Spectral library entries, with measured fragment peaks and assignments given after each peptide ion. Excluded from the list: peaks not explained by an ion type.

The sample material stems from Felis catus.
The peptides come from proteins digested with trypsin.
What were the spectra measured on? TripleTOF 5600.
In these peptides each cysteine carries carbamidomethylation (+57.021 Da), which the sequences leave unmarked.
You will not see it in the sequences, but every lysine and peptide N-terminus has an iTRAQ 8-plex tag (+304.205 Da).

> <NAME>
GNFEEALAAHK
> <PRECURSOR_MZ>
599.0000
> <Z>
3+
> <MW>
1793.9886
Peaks
moz 110.073 i 0.83 id imm H
moz 451.314 i 1.00 id y1
moz 476.268 i 0.26 id b2
moz 588.372 i 0.19 id y2
moz 659.404 i 0.31 id y3
moz 952.479 i 0.28 id b6
$$$$
Conf.: 0.99